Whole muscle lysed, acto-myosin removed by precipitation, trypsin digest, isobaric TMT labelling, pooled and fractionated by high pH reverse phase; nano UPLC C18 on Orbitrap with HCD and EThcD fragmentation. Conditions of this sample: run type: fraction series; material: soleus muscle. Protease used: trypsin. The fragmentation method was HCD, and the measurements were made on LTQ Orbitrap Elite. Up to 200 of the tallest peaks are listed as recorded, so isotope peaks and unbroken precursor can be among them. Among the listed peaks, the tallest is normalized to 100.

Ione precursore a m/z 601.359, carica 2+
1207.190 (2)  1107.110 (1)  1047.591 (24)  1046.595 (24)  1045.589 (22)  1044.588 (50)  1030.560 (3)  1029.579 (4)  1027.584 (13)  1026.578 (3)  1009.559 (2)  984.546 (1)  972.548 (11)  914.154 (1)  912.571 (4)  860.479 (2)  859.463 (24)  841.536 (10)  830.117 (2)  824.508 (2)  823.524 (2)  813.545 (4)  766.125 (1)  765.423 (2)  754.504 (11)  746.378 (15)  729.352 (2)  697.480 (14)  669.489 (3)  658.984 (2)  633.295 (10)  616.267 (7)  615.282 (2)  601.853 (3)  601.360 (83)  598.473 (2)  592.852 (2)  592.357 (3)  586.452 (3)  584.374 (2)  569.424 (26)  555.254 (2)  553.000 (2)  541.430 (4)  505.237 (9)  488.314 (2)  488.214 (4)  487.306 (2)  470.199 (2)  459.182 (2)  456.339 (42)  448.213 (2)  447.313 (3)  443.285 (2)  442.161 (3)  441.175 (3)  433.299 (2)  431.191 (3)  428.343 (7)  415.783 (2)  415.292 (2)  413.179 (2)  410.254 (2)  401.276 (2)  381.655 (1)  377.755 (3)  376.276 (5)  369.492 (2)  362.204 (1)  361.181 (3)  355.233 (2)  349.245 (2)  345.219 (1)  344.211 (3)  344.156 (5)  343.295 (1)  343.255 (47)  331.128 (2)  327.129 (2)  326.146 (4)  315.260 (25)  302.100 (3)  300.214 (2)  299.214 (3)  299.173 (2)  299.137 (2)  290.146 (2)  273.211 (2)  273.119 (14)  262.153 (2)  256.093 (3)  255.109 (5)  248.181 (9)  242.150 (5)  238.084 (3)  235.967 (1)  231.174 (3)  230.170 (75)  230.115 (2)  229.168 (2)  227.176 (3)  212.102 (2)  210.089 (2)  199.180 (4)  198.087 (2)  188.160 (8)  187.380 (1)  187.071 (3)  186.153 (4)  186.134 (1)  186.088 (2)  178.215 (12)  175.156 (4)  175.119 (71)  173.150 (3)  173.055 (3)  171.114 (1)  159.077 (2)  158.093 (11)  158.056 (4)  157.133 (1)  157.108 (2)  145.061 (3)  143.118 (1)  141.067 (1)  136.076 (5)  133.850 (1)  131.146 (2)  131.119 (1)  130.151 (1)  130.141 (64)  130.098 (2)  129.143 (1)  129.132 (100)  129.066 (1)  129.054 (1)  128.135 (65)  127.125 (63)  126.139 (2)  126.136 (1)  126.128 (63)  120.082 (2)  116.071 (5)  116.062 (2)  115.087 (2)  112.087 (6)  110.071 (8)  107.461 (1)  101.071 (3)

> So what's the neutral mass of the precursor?
The neutral mass is 1200.703 Da, from (m/z − 1.00728) × 2.

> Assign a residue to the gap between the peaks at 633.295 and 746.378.
Delta = 113.083; match: leucine or isoleucine (L/I) (residue mass 113.084).

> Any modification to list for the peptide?
Yes. Modification list: a TMT 6/10/11-plex tag on the N-terminus.

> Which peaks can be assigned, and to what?
| m/z | ion |
|---|---|
| 101.071 | Imm-Q |
| 112.087 | Imm-R-NH3 |
| 126.128 | reporter |
| 126.136 | reporter |
| 127.125 | reporter |
| 128.135 | reporter |
| 129.132 | reporter |
| 129.143 | reporter |
| 130.141 | reporter |
| 131.146 | reporter |
| 157.108 | y1-H2O+ |
| 158.093 | y1-NH3+ |
| 175.119 | y1+ |
| 199.180 | int. LL-CO |
| 227.176 | int. LL |
| 230.170 | intact tag |
| 231.174 | intact tag 13C |
| 242.150 | int. LQ |
| 273.119 | y2-NH3+ |
| 290.146 | y2+ |
| 315.260 | a1+ |
| 326.146 | int. QNT-H2O |
| 343.255 | b1+ |
| 344.156 | int. QNT |
| 355.233 | int. LLQ |
| 428.343 | a2+ |
| 456.339 | b2+ |
| 459.182 | int. QNTD |
| 488.214 | y4-NH3+ |
| 505.237 | y4+ |
| 541.430 | a3+ |
| 569.424 | b3+ |
| 592.357 | p-H2O++ |
| 601.360 | p++ |
| 615.282 | y5-H2O+ |
| 616.267 | y5-NH3+ |
| 633.295 | y5+ |
| 669.489 | a4+ |
| 697.480 | b4+ |
| 729.352 | y6-NH3+ |
| 746.378 | y6+ |
| 859.463 | y7+ |
| 912.571 | b6+ |

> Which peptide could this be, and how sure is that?
(+229.16)-LLLQNTDR (prob. 0.99)

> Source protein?
Inter-alpha-trypsin inhibitor heavy chain H4 (ITIH4, Q3T052, Bos taurus), residues 845 to 852.

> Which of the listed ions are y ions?
y1, y2, y4, y5, y6 and y7.

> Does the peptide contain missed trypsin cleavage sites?
None were missed.

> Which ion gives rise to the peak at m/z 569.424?
The annotation at m/z 569.424 is b3+, which stands for the first 3 residues (LLL), charge 1+.